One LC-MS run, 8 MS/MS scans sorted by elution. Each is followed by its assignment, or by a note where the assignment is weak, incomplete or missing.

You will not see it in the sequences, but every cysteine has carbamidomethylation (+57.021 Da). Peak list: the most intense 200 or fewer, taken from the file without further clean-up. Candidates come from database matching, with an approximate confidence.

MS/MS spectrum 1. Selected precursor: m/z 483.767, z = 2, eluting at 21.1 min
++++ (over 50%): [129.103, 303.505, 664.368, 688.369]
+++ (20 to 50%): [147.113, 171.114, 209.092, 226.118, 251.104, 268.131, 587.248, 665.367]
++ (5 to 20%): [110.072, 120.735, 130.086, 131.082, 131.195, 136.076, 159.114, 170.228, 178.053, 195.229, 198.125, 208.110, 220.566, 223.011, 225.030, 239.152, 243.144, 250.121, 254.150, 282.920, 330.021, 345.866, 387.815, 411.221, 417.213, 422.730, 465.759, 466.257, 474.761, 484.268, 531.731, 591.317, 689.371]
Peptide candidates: none found

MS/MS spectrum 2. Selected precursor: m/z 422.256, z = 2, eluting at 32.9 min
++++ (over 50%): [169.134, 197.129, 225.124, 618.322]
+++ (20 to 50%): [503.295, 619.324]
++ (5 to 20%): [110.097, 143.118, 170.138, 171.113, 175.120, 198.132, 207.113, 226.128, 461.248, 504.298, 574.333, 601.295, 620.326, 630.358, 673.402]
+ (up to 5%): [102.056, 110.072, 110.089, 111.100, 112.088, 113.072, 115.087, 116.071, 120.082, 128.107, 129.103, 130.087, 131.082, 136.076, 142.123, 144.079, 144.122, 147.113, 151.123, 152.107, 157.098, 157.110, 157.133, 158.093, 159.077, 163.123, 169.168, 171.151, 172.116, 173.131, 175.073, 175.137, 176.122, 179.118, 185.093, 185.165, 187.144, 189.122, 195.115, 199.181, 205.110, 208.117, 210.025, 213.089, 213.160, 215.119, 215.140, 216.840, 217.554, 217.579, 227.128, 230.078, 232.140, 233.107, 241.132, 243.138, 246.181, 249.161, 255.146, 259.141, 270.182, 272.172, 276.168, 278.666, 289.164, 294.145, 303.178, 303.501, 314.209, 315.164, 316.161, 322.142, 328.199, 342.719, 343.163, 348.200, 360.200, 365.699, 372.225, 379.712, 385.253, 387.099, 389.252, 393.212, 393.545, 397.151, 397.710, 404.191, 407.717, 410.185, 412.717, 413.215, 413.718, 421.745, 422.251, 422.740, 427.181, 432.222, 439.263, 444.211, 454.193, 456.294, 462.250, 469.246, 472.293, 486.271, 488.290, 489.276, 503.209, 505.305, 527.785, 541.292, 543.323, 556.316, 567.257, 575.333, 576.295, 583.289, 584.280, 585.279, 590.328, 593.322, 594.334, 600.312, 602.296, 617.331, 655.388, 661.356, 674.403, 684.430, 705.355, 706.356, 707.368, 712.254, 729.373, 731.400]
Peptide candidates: unknown

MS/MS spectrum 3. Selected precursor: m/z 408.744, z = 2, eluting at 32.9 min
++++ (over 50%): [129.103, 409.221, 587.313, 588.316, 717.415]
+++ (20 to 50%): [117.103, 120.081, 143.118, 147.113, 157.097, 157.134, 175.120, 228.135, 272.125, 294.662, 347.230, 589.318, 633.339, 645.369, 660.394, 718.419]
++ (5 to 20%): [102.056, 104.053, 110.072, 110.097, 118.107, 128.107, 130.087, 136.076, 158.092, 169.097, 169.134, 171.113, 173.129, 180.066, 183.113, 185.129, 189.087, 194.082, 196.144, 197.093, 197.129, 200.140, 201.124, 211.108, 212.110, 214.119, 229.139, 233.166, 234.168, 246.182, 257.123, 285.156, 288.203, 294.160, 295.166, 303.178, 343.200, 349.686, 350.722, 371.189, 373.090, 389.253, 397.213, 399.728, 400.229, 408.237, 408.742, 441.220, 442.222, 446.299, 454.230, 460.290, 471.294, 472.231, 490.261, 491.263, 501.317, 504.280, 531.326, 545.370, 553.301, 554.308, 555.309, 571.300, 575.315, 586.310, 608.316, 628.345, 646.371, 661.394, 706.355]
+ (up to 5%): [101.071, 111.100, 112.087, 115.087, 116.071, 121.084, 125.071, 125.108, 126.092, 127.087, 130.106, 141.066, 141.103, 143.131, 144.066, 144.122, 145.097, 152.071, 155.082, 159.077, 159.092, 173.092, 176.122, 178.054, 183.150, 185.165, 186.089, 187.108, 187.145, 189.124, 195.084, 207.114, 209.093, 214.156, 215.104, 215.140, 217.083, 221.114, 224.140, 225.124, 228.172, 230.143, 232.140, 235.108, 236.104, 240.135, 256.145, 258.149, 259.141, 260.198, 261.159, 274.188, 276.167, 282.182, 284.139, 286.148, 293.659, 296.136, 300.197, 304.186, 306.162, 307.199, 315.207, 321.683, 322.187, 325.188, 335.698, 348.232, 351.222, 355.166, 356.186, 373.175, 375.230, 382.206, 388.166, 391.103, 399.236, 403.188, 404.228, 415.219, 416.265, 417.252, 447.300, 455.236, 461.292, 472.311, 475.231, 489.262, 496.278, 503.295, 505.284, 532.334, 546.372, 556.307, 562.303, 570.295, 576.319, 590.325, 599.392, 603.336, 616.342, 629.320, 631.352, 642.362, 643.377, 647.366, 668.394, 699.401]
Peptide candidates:
- VGDVVSLK [90%]
Matched intensity: 21%
Identified fragments:
717.415 → y7
129.103 → a2
147.113 → y1
718.419 → y7 isotope
660.394 → y6
347.230 → y3
157.097 → b2
272.125 → b3
130.087 → y1-NH3
545.370 → y5
446.299 → y4
661.394 → y6 isotope
130.106 → a2 isotope
546.372 → y5 isotope
348.232 → y3 isotope
260.198 → y2
215.140 → y4-NH3++
447.300 → y4 isotope
699.401 → y7-H2O

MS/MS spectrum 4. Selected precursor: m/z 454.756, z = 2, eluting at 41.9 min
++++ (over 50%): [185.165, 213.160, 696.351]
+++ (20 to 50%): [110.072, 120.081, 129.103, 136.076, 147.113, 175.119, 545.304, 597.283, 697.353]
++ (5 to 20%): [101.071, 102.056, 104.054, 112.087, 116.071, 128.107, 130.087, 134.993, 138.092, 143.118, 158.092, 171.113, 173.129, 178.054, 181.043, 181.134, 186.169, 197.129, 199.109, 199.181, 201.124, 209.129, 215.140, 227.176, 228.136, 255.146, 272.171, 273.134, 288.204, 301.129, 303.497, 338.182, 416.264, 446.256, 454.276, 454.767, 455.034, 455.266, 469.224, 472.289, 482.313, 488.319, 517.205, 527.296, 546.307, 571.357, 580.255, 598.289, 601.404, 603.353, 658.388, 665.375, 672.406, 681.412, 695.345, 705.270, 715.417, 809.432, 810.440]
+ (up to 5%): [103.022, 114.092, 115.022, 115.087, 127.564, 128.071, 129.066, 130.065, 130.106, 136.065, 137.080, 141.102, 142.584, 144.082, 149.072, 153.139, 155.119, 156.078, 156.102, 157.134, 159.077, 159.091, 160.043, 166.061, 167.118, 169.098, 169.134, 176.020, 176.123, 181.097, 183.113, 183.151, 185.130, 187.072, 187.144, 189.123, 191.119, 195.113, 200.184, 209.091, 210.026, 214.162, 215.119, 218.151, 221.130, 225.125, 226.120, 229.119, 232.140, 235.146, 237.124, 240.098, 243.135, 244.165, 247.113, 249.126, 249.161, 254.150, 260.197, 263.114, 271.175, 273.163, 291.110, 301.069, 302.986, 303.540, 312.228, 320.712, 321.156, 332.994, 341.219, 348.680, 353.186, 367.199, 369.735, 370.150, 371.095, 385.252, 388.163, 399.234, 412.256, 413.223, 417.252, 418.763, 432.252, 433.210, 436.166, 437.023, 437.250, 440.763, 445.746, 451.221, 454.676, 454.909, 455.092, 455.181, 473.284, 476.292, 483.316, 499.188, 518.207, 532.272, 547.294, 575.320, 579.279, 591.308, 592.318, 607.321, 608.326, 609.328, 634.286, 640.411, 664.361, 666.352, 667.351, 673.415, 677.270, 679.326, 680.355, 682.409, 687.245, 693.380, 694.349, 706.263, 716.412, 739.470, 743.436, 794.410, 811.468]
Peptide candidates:
- VLVQMYR [95%]
Matched intensity: 35%
Identified fragments:
696.351 → y5
185.165 → a2
213.160 → b2
175.119 → y1
597.283 → y4
136.076 → immonium Y
697.353 → y5 isotope
469.224 → y3
104.054 → immonium M
809.432 → y6
598.289 → y4 isotope
158.092 → y1-NH3
338.182 → y2
580.255 → y4-NH3
101.071 → immonium Q
810.440 → y6 isotope
186.169 → a2 isotope
112.087 → immonium R-NH3
348.680 → y5++
214.162 → b2 isotope
137.080 → immonium Y isotope
679.326 → y5-NH3
445.746 → parent-H2O++
321.156 → y2-NH3
312.228 → b3
176.123 → y1 isotope
341.219 → int. LVQ

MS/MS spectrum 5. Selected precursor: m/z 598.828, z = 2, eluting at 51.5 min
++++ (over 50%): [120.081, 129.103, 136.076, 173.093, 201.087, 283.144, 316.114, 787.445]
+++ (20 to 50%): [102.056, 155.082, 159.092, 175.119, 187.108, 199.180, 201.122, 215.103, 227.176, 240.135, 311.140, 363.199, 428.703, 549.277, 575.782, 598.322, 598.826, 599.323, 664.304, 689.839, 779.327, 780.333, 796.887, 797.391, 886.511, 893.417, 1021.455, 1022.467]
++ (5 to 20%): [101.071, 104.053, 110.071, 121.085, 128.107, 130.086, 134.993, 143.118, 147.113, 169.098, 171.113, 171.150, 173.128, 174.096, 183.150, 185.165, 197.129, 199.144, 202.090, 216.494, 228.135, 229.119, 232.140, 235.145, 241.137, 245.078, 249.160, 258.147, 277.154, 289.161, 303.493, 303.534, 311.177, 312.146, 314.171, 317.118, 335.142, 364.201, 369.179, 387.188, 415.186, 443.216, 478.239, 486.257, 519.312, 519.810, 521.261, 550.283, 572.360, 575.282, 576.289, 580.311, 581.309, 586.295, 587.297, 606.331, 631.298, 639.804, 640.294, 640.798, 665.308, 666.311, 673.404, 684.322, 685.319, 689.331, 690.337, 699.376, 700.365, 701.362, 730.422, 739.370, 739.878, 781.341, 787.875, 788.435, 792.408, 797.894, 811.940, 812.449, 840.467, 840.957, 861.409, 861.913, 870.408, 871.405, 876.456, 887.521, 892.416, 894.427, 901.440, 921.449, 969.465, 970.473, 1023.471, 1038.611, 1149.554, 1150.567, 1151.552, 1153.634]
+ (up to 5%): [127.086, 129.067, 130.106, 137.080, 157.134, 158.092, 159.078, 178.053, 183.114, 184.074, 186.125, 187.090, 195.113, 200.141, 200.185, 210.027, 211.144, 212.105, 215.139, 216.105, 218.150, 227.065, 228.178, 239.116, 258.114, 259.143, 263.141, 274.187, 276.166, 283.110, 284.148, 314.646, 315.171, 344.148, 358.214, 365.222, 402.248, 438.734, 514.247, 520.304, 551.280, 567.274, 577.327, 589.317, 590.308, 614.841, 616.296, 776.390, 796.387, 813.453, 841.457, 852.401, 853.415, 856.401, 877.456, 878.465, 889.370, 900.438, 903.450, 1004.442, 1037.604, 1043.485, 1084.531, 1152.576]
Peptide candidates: none found

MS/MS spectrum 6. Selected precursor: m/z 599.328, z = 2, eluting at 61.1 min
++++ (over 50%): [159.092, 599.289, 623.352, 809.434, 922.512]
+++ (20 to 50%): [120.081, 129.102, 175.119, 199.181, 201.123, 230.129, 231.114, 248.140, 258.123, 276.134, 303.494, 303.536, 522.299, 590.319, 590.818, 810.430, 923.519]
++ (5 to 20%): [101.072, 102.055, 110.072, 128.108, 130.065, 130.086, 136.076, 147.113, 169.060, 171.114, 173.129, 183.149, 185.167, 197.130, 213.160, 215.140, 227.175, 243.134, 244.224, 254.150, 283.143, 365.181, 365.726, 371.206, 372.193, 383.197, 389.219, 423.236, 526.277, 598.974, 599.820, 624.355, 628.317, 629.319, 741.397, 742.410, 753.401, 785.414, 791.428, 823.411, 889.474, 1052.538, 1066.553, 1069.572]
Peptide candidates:
- QFLWTVFTR [98%]
Matched intensity: 55%
Identified fragments:
623.352 → y5
809.434 → y6
922.512 → y7
159.092 → immonium W
590.319 → parent-H2O++
120.081 → immonium F
248.140 → a2
590.818 → parent-H2O++ isotope
810.430 → y6 isotope
923.519 → y7 isotope
258.123 → b2-H2O
276.134 → b2
522.299 → y4
175.119 → y1
201.123 → int. TV
173.129 → int. TV-CO
389.219 → b3
423.236 → y3
624.355 → y5 isotope
371.206 → b3-H2O
101.072 → a1
372.193 → b3-NH3
791.428 → y6-H2O

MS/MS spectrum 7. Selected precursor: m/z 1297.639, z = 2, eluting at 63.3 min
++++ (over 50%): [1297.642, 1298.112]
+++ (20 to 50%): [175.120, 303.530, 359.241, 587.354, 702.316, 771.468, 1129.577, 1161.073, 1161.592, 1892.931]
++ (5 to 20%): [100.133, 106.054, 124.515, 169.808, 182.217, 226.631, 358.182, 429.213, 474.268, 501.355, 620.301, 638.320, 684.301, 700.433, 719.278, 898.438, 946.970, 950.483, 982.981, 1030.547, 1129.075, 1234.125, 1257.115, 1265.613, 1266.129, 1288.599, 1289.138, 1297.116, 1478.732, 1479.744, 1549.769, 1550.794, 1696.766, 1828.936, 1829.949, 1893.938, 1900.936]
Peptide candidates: unassigned

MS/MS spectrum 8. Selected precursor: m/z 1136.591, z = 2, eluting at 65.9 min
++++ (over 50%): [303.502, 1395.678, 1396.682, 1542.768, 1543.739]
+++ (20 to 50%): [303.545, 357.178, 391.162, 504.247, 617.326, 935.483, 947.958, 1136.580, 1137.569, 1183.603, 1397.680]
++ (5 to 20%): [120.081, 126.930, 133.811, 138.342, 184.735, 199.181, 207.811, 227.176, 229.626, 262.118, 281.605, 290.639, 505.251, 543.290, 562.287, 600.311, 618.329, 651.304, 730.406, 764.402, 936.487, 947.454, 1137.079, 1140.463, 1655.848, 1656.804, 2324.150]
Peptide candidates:
- IIFNEIFPDTFPYINEATK [90%]
Matched intensity: 63%
Identified fragments:
1395.678 → y12
1396.682 → y12 isotope
1542.768 → y13
617.326 → b5
504.247 → int. IFNE
935.483 → y8
1136.580 → parent++
391.162 → int. FNE
357.178 → int. NEI
1397.680 → y12 2nd isotope
1183.603 → y10
600.311 → b5-NH3
227.176 → b2
618.329 → b5 isotope
562.287 → y5
262.118 → int. FN
730.406 → b6
936.487 → y8 isotope
1655.848 → y14
1137.079 → parent++ isotope
199.181 → a2
505.251 → int. IFNE isotope
120.081 → immonium F

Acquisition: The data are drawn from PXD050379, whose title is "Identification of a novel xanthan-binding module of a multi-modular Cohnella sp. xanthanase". The sample was sourced from Cohnella sp. Conditions of this sample: strain: 56 VKM B-36720; genome: JAZDQE000000000; material: culture supernatant (secretome); extract: in-gel tryptic digest. The protease here was trypsin. The instrument in this experiment was Q Exactive HF; ions were fragmented by HCD.